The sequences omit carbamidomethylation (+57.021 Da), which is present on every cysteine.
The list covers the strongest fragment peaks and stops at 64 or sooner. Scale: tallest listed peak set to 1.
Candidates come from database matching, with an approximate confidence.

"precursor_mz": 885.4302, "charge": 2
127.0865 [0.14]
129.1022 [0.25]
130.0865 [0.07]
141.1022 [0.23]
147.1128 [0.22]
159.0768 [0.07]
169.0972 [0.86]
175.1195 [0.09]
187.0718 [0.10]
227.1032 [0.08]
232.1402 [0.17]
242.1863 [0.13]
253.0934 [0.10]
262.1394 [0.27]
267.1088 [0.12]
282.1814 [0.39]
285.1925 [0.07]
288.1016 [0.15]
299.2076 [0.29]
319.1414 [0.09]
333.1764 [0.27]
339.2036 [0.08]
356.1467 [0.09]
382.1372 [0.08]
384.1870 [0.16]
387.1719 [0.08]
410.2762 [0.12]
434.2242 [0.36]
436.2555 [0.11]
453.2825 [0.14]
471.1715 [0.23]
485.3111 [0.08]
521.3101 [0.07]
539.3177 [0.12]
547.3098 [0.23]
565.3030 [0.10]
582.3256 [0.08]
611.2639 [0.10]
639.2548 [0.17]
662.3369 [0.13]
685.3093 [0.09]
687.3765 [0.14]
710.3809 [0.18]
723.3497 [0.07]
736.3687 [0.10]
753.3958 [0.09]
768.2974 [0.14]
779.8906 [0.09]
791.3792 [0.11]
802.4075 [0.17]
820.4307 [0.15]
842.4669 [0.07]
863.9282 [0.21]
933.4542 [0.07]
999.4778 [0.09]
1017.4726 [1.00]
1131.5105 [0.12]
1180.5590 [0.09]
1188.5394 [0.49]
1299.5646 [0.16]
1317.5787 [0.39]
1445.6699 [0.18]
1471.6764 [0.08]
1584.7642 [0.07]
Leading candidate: (carb)-PALKEGNPEEDLTADK - possible; PALK(carb)EGNPEEDLTADK - possible
These differ only in where the modification sits.
Protein match: Macrophage-capping protein (CAPG, P40121)
Labelled peaks, taking the likeliest candidate: [(129.10, "y1-H2O"), (130.09, "y1-NH3"), (147.11, "y1"), (159.08, "int(EG-CO)"), (187.07, "int(EG)"), (227.10, "int(PE)"), (242.19, "int(LK)"), (262.14, "y2"), (333.18, "y3"), (356.15, "int(PEE)"), (434.22, "y4"), (436.26, "b4-NH3"), (453.28, "b4"), (471.17, "int(PEED)"), (547.31, "y5"), (565.30, "b5-NH3"), (582.33, "b5"), (662.34, "y6"), (685.31, "int(PEEDLT)"), (723.35, "y13++"), (736.37, "b7-NH3"), (753.40, "b7"), (779.89, "y14++"), (791.38, "y7"), (1017.47, "y9"), (1131.51, "y10"), (1188.54, "y11"), (1299.56, "y12-H2O"), (1317.58, "y12"), (1445.67, "y13")]

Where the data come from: Taxonomy: Homo sapiens. Experimental condition: clinical group: histologically normal; time: adult; material: monocytes; extract: basic reversed-phase peptide fractionation; method: basic reversed-phase fractionation, LTQ Orbitrap Elite; fraction: 11. The peptides result from digestion with trypsin. Fragmentation by HCD.